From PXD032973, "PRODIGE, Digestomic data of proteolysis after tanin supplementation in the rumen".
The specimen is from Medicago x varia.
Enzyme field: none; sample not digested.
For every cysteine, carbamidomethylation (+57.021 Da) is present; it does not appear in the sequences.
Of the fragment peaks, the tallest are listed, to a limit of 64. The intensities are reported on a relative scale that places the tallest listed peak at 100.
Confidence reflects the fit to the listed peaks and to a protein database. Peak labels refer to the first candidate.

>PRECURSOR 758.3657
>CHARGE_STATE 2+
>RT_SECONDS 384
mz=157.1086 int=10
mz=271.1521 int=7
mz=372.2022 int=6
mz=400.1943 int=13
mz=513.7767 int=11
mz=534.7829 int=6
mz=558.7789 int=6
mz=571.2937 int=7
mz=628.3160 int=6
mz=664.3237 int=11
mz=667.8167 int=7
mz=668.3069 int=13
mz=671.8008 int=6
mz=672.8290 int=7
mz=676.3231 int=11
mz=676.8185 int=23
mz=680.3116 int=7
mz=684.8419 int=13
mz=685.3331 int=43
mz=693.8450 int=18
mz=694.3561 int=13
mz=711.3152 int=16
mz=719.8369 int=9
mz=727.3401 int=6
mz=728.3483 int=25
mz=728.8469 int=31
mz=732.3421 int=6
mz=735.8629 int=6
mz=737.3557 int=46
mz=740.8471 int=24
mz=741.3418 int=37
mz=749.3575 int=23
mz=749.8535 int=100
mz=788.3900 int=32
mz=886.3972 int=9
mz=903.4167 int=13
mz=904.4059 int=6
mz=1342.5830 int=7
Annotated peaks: 749.85 -> p-NH3 2+, 788.39 -> y7, 728.35 -> b6, 749.36 -> p-H2O 2+, 711.32 -> b6-NH3, 400.19 -> b3, 903.42 -> y8, 684.84 -> b12 2+, 676.32 -> b12-NH3 2+, 886.40 -> y8-NH3, 680.31 -> y12 2+, 1342.58 -> y12-NH3, 271.15 -> b2, 534.78 -> b9 2+, 372.20 -> a3, 671.80 -> y12-NH3 2+, 558.78 -> y10 2+
Match: RNEGRDLAREGNE, 99%
Mods: none; Chemical formula: C58H98N24O24; Monoisotopic mass: 1514.7186 Da; Error: -1.1 ppm; Bonds covered: 7 of 12; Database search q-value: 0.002; Residues whose order the peaks leave open: G4-R5, L7-R9, E10-N12